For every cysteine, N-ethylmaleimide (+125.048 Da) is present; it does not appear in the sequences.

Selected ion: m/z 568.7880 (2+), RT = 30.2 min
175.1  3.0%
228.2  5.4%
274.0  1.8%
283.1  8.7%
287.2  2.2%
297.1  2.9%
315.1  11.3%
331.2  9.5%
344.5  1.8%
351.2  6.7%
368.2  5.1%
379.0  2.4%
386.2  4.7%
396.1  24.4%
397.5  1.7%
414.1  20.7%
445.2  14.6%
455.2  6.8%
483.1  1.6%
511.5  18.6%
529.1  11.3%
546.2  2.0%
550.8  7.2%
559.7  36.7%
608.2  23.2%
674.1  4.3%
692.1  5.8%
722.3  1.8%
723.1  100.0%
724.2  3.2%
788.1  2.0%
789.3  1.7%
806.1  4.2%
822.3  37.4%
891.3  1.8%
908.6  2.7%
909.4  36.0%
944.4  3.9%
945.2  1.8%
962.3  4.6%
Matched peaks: 175.1 y1, 274.0 y2, 331.2 y3, 445.2 y4, 608.2 y5, 723.1 y6, 822.3 y7, 909.4 y8, 455.2 y8^2, 511.5 y9^2, 228.2 b3, 315.1 b4, 414.1 b5, 529.1 b6, 692.1 b7, 806.1 b8, 962.3 b10, 297.1 b4-H2O, 396.1 b5-H2O, 674.1 b7-H2O, 944.4 b10-H2O, 287.2 a4, 386.2 a5, 559.7 prec-H2O^2, 724.2 y6 M+1
Sequences that fit:
#1 GGLSVDYNGVR	0.99
PTMs: none
Molecular formula: C48H77N15O17
Theoretical neutral mass: 1135.5622 Da
Mass error: -0.6 ppm
Order not fixed by the main ion series: none

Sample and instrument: Digestion protease: trypsin. Fragmentation was carried out by CID, with Orbitrap Fusion Lumos as the instrument. Fragment tolerance: 0.5 m/z.